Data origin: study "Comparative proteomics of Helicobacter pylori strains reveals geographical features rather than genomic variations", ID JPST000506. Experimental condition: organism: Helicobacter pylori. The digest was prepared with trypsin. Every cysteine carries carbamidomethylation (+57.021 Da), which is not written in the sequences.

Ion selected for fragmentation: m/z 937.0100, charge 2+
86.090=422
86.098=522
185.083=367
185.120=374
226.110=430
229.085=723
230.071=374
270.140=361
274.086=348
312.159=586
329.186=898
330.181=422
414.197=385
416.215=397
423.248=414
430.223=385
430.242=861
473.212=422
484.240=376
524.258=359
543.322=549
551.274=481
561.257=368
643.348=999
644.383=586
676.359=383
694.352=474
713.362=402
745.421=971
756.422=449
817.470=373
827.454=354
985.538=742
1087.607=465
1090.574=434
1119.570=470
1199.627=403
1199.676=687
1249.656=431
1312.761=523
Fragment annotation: y5+ (643.348), y6+ (756.422), y7+ (827.454), y9+ (985.538), y11+ (1199.676), y12+ (1312.761), b4+ (414.197), b5+ (561.257), immonium L/I (86.098)
Shortlist:
#1 AINDFLLTSAAIGYLYK - probable
Modified residues: none
Formula: C89H137N19O25
Calculated monoisotopic mass: 1872.0033 Da
Error: +1.1 ppm
Bond coverage: 7 of 16
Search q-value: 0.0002
Species: Helicobacter pylori
Neutral mass: 1872.005 Da
Stretches of unproven order: A1-D4, L7-T8, S9-A10, G13-K17